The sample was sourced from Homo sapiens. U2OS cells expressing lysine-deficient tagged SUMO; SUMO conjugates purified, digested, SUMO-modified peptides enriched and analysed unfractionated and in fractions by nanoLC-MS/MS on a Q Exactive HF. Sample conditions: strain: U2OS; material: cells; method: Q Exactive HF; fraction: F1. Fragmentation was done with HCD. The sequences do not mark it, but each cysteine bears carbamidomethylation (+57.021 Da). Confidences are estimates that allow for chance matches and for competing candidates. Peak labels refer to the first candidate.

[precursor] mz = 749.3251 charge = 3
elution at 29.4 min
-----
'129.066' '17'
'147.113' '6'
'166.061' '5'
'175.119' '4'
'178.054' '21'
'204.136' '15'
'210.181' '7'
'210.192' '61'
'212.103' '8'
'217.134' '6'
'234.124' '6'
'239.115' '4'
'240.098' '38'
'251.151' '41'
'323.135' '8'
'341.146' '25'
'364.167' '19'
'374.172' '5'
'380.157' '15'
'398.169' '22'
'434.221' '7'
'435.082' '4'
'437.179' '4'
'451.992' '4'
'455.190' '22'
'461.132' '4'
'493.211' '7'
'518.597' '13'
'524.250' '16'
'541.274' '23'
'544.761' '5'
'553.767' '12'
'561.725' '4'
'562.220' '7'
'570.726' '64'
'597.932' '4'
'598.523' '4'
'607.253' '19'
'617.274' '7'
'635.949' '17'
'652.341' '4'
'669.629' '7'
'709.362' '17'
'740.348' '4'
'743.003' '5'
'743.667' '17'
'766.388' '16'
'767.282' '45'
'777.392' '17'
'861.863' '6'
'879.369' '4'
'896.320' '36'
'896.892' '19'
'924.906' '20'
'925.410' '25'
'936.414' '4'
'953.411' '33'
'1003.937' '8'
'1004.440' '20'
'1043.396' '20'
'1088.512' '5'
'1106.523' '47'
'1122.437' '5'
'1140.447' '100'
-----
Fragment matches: y1 (147.113), y2 (204.136), y3 (364.167), PFE internal (374.172), y4 (493.211), b9-18^2 (544.761), b9^2 (553.767), y9-18^2 (561.725), y9-17^2 (562.220), y9^2 (570.726), y5 (607.253), b12^2 (740.348), y6 (767.282), y7 (896.320), y8 (1043.396), b9-18 (1088.512), b9 (1106.523), y9-18 (1122.437), y9 (1140.447)
Candidate sequences:
#1 (+42.01)-HMRSHTGEKPFECNECGK	moderate
#2 HMRSHTGEK(+42.01)PFECNECGK	very weak
Protein: Zinc finger protein 568 (ZNF568, Q3ZCX4)
Organism: Homo sapiens
Measured neutral mass: 2244.953 Da